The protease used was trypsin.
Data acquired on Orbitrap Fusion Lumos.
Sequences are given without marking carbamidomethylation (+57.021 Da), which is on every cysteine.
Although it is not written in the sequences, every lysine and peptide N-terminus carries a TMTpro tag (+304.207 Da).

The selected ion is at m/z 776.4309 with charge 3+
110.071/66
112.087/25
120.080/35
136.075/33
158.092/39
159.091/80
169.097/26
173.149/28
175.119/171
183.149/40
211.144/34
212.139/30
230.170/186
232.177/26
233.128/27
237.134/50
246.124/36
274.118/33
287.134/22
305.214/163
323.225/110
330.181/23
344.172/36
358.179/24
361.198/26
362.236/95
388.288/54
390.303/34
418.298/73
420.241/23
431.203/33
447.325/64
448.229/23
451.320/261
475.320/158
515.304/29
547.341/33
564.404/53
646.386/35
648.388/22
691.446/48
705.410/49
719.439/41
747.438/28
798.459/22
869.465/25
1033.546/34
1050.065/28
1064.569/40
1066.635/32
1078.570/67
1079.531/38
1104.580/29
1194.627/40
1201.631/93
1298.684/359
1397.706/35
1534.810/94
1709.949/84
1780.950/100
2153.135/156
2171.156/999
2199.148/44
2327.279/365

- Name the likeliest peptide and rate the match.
  1. LETGAPRPPATVTNAVSWR: 0.99

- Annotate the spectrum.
  112.087 (imm. R-17); 158.092 (y1-17); 159.091 (imm. W); 175.119 (y1); 287.134 (internal-TNA); 305.214 (intact tag); 344.172 (y2-17); 358.179 (y6-17^2); 361.198 (y2); 390.303 (a1); 418.298 (b1); 431.203 (y3-17); 448.229 (y3); 515.304 (b7^2); 547.341 (b2); 648.388 (b3); 705.410 (b4); 798.459 (b13^2); 1033.546 (y9); 1104.580 (y10); 1201.631 (y11); 1298.684 (y12); 1534.810 (y14-17); 1709.949 (b14); 1780.950 (y17); 2327.279 (parent)

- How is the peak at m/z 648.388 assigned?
  m/z 648.388 = b3; the first 3 residues (LET), charge 1+.

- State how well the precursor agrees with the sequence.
  Computed m/z 776.4312, giving -0.4 ppm error.

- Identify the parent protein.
  AP-1 complex subunit mu-1 (Ap1m1, P35585), residues 142 to 160.